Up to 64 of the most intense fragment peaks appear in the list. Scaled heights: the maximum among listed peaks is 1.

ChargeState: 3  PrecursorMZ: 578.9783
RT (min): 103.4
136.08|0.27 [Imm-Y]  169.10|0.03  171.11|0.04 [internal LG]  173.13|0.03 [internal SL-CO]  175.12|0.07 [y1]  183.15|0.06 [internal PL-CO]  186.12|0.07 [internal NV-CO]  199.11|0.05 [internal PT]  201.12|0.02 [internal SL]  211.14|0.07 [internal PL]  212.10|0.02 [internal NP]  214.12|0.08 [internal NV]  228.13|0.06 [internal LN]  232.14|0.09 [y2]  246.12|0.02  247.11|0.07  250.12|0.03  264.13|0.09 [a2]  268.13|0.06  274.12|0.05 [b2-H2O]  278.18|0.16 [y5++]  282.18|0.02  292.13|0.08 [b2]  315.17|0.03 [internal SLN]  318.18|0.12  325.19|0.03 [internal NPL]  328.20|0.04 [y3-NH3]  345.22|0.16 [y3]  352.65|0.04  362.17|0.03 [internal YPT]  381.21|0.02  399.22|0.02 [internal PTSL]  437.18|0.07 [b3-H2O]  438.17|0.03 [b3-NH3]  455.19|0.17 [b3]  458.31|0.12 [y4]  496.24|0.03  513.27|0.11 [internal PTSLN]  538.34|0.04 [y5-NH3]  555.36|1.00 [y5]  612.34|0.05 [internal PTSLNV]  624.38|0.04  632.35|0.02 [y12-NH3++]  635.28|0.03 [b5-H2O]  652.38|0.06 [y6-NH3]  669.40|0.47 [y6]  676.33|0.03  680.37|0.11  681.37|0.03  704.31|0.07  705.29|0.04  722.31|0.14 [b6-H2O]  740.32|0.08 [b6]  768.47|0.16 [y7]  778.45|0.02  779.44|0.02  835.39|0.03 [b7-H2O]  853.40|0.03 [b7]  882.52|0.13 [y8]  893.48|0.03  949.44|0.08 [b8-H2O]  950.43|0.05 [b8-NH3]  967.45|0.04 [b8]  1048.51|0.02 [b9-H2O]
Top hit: QYYPTSLNVNPLLGR
Match confidence: 0.99
Other contenders: none close
Modified residues: none
Mass error: +1.7 ppm
Share of listed intensity explained: 84%
From protein: 56 kDa early-staged encapsulation-inducing protein (enp-2, Q9Y1W6)
Location: 299-313
Protein's organism: Tenebrio molitor
Observed mass: 1733.913 Da
Residues the ladder does not order: Q1-Y2, P4-S6

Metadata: The origin of the sample is Tenebrio molitor. Sample details: material: ovary; time: 1 days post-eclosion. Peptides were generated by digestion with trypsin. Data were collected with HCD fragmentation on Q Exactive HF.